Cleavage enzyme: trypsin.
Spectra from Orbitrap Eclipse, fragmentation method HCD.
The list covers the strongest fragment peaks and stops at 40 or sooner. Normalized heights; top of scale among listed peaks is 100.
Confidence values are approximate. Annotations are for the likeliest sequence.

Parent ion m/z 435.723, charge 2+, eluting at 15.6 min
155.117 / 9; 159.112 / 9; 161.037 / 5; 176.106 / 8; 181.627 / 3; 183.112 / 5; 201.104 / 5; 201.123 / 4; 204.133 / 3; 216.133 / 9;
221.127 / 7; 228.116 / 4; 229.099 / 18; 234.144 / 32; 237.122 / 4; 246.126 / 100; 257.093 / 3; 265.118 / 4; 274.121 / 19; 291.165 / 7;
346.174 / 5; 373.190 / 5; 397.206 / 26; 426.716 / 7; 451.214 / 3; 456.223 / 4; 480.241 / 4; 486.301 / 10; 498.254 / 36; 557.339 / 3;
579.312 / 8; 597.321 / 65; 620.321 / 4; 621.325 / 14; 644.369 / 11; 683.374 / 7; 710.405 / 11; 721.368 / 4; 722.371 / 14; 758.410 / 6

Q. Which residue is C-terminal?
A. Lysine (K).

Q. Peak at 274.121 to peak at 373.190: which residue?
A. The two peaks differ by 99.069; this matches valine (V), residue mass 99.068.

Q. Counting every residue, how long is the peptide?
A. Number of residues: 7.

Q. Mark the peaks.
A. 234.144 [y2], 397.206 [y3], 498.254 [y4], 597.321 [y5], 710.405 [y6], 274.121 [b2], 373.190 [b3], 216.133 [y2-H2O], 480.241 [y4-H2O], 579.312 [y5-H2O], 456.223 [b4-H2O], 246.126 [a2], 426.716 [parent-H2O²⁺], 183.112 [int VT-H2O], 201.123 [int VT], 237.122 [int TY-CO], 265.118 [int TY], 451.214 [int VTYS]

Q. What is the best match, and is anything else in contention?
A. C[+57.0215]LVTYSK
Conf.: almost certain
Looks chimeric with: LNSAPTLR [z=2] - 486.301 [y4], 557.339 [y5], 644.369 [y6], 758.410 [y7]